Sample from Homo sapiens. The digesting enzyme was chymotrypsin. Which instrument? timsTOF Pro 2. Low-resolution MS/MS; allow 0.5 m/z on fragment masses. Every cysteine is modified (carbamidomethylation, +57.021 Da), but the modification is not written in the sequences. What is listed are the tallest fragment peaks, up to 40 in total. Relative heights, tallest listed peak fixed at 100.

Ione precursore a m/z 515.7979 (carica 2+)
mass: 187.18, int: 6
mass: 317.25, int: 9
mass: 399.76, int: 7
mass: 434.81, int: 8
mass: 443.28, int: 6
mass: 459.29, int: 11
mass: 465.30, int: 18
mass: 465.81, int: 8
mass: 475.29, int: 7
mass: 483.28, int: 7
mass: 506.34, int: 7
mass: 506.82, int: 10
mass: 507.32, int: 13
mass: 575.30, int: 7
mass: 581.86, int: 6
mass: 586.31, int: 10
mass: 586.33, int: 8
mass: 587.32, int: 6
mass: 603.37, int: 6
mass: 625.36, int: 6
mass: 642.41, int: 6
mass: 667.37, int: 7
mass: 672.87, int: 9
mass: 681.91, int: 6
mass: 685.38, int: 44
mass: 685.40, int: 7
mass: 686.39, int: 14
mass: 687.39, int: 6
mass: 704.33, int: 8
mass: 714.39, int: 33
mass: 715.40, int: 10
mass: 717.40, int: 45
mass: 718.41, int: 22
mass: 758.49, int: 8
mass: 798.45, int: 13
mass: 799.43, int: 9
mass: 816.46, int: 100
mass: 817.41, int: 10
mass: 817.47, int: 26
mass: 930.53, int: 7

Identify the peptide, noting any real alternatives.
1. TLVERDGKL (almost certain, 99%)

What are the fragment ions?
187.18 = a2, 317.25 = y3, 443.28 = b4, 465.30 = y8++, 506.82 = prec-H2O++, 714.39 = b6, 715.40 = b6 iso1, 717.40 = y6, 718.41 = y6 iso1, 798.45 = y7-H2O, 816.46 = y7, 817.41 = y7 iso1

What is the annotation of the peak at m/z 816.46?
At m/z 816.46: y7, corresponding to the last 7 residues (VERDGKL), charge 1+.

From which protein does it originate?
Cytosolic non-specific dipeptidase (CNDP2, Q96KP4), residues 117 to 125.

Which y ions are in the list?
y3, y6, y7 and y8.

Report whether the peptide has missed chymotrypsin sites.
1, namely after L2.